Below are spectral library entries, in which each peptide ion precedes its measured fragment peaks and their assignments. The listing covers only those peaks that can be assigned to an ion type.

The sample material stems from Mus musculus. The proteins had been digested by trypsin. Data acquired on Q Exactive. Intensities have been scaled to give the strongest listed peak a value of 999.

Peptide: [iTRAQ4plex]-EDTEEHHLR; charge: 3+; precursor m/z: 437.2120
102.0550 95 immonium E
110.0710 999 immonium H
112.0870 60 immonium R-NH3
145.1080 255 intact tag
158.0920 123 y1-NH3
175.1190 674 y1
213.1340 71 y3++
217.0810 52 internal DT
223.1550 40 internal HL-CO
246.1570 42 a1
251.1500 79 internal HL
274.1520 58 b1
281.6630 78 y4++
288.2030 192 y2
389.1780 173 b2
408.2360 66 y3-NH3
425.2610 324 y3
472.2150 114 b3-H2O
490.2280 60 b3
562.3180 91 y4
591.2740 56 a4
619.2680 120 b4
748.3150 109 b5
Confidence in the match: 99%

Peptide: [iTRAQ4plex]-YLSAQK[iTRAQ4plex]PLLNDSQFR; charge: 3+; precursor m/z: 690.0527
120.0810 88 immonium F
136.0760 98 immonium Y
145.1090 641 intact tag
158.0920 160 y1-NH3
175.1190 576 y1
183.1490 82 internal PL-CO
211.1440 62 internal PL
280.1780 80 a1
305.1610 85 y2-NH3
308.1730 246 b1
421.2560 91 b2
490.2960 202 b6++
508.2870 117 b3
537.2770 697 y4
553.2970 57 internal PLLND
559.3330 143 internal SAQK[iTRAQ4plex]
561.3150 94 b4-H2O
579.3250 71 b4
595.3620 92 b8++
652.3060 86 y5
681.3880 92 y10++
707.3830 79 b5
736.9020 76 y11-NH3++
766.3470 220 y6
824.4510 105 y13++
879.4320 230 y7
880.9940 59 y14++
992.5140 113 y8
1072.5439 90 y9-NH3
1089.5670 999 y9
1361.7660 63 y10
Confidence in the match: 99%

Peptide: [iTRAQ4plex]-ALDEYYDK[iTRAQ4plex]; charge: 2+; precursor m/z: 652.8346
136.0760 67 immonium Y
145.1080 285 intact tag
188.1510 171 a1
216.1460 291 b1
229.1180 26 internal LD
245.0770 47 internal DE
291.2150 999 y1
301.2350 44 a2
329.2310 104 b2
358.1600 34 internal LDE
406.2420 236 y2
408.1400 29 internal DEY
444.2580 525 b3
545.3060 48 a4
569.3060 255 y3
573.3010 285 b4
643.8290 17 prec-H2O++
708.3700 47 a5
732.3690 191 y4
736.3650 108 b5
843.4010 83 y5-H2O
861.4110 168 y5
899.4270 24 b6
976.4390 135 y6
1014.4550 65 b7
1089.5229 113 y7
Confidence in the match: 99%

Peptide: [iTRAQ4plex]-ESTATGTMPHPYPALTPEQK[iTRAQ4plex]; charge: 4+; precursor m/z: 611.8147
110.0710 233 immonium H
136.0760 623 immonium Y
145.1090 227 intact tag
169.0970 105 internal PA
199.1080 251 internal TP
207.1240 199 internal PH-CO
227.1030 233 internal PE
233.1280 204 internal PY-CO
235.1190 204 internal PH
246.1560 85 a1
261.1230 189 internal PY
274.1520 131 b1
291.2150 677 y1
323.1880 859 y4++
361.1830 75 b2
401.2640 226 y2-H2O
402.2460 479 y2-NH3
419.2740 482 y2
429.2140 168 internal PYPA
444.2230 89 b3-H2O
495.2360 79 internal PHPY
515.2600 93 b4-H2O
530.3060 294 y3-H2O
533.2690 207 b4
548.3170 429 y3
570.2660 73 b10-H2O++
579.2720 539 b10++
616.3050 81 b5-H2O
627.7990 137 b11++
634.3180 105 b5
645.3690 999 y4
673.3280 73 b6-H2O
691.3390 100 b6
709.3310 600 b12++
774.3750 299 b7-H2O
792.3850 413 b7
793.3760 754 b14++
849.9140 146 b15++
905.4150 212 b8-H2O
923.4240 332 b8
1020.4830 72 b9
1129.5430 88 a10
1157.5370 199 b10
Confidence in the match: 99%

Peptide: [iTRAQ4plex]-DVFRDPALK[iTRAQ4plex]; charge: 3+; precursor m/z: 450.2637
120.0810 216 immonium F
145.1080 226 intact tag
260.1360 204 b1
291.2150 999 y1
331.6910 166 b4++
359.2050 147 b2
389.2050 407 b5++
404.2990 370 y2
475.3370 194 y3
478.2790 57 a3
506.2730 80 b3
518.2730 126 internal VFRD
545.3310 110 y8++
572.3900 423 y4
645.3480 61 b4-NH3
760.3760 141 b5-NH3
Confidence in the match: 99%

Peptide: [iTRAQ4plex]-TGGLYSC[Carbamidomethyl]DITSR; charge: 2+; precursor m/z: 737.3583
136.0760 999 immonium Y
145.1080 312 intact tag
158.0920 112 y1-NH3
175.1190 444 y1
218.1610 221 a1
246.1570 106 b1
303.1790 118 b2
346.1750 202 y3-NH3
360.2000 372 b3
363.1990 103 y3
445.2900 237 a4
473.2840 308 b4
476.2830 540 y4
636.3480 111 b5
838.3730 216 y7
998.4380 183 b8
1001.4350 232 y8
1228.5620 327 y11
Confidence in the match: 99%